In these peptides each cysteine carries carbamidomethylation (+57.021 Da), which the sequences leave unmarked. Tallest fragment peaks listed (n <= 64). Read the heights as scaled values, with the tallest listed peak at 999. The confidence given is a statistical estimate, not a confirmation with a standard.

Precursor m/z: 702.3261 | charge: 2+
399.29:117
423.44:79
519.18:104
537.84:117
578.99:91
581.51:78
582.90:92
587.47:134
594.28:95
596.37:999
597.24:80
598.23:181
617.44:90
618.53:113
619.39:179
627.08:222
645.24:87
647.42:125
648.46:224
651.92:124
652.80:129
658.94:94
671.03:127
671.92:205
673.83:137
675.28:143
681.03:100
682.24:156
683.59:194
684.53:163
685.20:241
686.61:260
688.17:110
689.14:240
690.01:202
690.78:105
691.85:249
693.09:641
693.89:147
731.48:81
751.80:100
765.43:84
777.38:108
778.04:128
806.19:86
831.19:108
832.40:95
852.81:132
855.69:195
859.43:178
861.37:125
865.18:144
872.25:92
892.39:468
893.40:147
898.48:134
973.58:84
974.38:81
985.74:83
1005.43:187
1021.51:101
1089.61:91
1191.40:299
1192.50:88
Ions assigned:
y4: 519.18
y5: 648.46
y6: 777.38
y7: 892.39
y8: 1005.43
y9: 1191.40
y9++: 596.37
b3: 399.29
parent-H2O++: 693.09
y7 isotope: 893.40
y9 isotope: 1192.50
ID: IVWLDEEDNDR 0.99
Elemental formula: C60H90N16O23 | Calculated mass: 1402.6365 Da | Explained intensity: 33% | Cleavages seen: 6 of 10 | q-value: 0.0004 | Protein: Beta-fructofuranosidase (KP509_02G019500, A0A8T2VF53) | Residues: 364-374 | Species: Ceratopteris richardii

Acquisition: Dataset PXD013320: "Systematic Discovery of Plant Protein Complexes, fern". The sample is from Ceratopteris richardii. Conditions of this sample: run type: fraction series; material: frond extract; extract: native extract, size exclusion chromatography. The digestion used trypsin. Which instrument? Orbitrap Fusion. Fragment tolerance: 0.5 m/z.